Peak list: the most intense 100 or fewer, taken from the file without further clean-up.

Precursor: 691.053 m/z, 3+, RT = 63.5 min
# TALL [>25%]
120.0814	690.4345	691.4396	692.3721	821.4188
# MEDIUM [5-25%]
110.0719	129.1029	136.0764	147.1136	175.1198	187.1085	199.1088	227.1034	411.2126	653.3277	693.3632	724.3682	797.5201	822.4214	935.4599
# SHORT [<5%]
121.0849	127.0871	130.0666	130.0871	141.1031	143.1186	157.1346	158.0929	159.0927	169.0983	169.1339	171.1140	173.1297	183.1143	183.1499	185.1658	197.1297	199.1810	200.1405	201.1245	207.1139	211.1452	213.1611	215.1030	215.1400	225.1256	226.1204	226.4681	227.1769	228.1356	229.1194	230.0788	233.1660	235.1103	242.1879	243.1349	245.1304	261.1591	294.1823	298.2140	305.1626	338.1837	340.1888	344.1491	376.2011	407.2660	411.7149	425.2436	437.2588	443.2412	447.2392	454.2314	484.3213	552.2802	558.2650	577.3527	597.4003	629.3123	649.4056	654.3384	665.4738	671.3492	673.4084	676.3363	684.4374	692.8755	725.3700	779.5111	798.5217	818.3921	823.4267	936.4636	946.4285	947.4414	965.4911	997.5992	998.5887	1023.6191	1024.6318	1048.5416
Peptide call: LKIEISIPELNPATDVYR, 0.99
Monoisotopic mass: 2070.1361 Da; Bond coverage: 14 of 17; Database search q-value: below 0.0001; Measured neutral mass: 2070.137 Da
What each peak is:
mz,ion
821.4188,y7
175.1198,y1
136.0764,imm Y
822.4214,y7 iso1
653.3277,y5
724.3682,y6
935.4599,y8
797.5201,b7
411.2126,y7++
437.2588,y3
454.2314,int. PELN
823.4267,y7 iso2
1023.6191,b9
684.4374,b6
340.1888,int. IPE
936.4636,y8 iso1
1048.5416,y9
725.3700,y6 iso1
411.7149,y7++ iso1
798.5217,b7 iso1
552.2802,y4
158.0929,y1-NH3
779.5111,b7-H2O
338.1837,y2
169.1339,b3-H2O++
484.3213,b4
242.1879,b2
597.4003,b5
629.3123,y11-NH3++

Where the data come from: Peptides were produced with trypsin as the protease. The fragmentation method was HCD.